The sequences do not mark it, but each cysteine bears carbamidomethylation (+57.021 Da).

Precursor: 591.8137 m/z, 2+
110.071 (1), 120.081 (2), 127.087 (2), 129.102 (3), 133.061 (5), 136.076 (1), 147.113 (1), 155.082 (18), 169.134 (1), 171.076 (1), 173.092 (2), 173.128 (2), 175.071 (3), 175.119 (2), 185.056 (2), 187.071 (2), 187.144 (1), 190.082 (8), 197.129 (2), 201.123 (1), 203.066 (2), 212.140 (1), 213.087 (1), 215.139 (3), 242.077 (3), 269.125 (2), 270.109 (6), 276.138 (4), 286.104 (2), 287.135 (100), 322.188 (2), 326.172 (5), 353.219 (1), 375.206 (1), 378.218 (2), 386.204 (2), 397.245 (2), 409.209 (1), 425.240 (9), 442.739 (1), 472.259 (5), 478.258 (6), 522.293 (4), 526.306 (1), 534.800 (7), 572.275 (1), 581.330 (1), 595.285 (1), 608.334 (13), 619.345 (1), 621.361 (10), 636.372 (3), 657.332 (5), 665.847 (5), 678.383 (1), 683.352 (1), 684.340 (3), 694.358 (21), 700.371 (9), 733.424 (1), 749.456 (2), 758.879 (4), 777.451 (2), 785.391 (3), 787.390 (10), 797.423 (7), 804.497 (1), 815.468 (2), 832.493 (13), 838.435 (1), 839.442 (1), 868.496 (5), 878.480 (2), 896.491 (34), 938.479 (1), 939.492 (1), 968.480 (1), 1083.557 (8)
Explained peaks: 133.06 y1+; 190.08 y2+; 287.14 y3+; 386.20 y4+; 276.14 b2+; 472.26 b4+; 684.34 b6+; 797.42 b7+; 896.49 b8+; 269.13 y3-H2O+; 270.11 y3-NH3+; 212.14 b2-CH4SO+; 733.42 b7-CH4SO+; 832.49 b8-CH4SO+; 878.48 b8-H2O+; 868.50 a8+; 127.09 PG-CO internal; 155.08 PG internal; 169.13 PV-CO internal; 197.13 PV internal; 213.09 PD internal; 326.17 PDL internal; 409.21 PVPD internal; 425.24 VPDL internal; 522.29 PVPDL internal; 621.36 PVPDLV internal
Sequence: M(ox)KPVPDLVPGN
Posterior probability: 0.95
Close rivals: nothing close
Modifications: oxidation on M1 | Monoisotopic mass: 1181.6114 Da | Backbone bonds with an ion: 7 of 10 | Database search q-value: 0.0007 | Organism: Homo sapiens | Observed mass: 1181.613 Da

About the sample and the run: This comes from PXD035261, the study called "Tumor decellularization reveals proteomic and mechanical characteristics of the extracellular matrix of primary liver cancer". Sample: Homo sapiens. The study characterizes the extracellular matrix of primary liver cancers (hepatocellular carcinoma and cholangiocarcinoma) by decellularizing tumor and adjacent liver tissue and profiling the matrix proteome, alongside mechanical testing. Tumor and adjacent non-tumor matrix scaffolds from patients were analyzed by label-free proteomics, some with repeat injections. Enzyme used for proteolysis: trypsin. How were the spectra acquired? On Orbitrap Fusion Lumos, using HCD.